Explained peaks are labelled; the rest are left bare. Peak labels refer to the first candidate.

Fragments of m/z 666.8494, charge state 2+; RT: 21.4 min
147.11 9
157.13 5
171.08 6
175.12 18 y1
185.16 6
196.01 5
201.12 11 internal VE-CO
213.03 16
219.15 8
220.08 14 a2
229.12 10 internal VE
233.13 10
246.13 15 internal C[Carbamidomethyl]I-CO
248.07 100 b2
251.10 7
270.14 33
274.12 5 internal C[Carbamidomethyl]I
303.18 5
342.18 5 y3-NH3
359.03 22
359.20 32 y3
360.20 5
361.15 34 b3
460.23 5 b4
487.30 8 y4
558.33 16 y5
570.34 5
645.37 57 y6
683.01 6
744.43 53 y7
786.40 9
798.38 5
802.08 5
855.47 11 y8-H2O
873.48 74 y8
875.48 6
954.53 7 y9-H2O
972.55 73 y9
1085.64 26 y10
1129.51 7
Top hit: SC[Carbamidomethyl]IVEVSAKPSR
Chance of being right: 99%
Mods: carbamidomethylation on C2
Precursor mass error: -1.9 ppm
From protein: Acetolactate synthase small subunit, mitochondrial (MMYC01_201401, A0A175WCH9)
Location: 259-270
Peptide ends: one end was not made by the enzyme
Order not shown by the fragments: S1-C2, P10-S11

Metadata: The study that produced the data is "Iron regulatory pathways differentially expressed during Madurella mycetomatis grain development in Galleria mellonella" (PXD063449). The specimen is from Madurella mycetomatis. Sample conditions: strain: MM55; material: mycelia; treatment: iron limitation; time: 7 days; medium: iron-deplete yeast nitrogen base with glucose and glutamine, pH 6.5; extract: SDS lysate, FASP tryptic digest. Digestion enzyme: trypsin. Instrument = Q Exactive; fragmentation = HCD.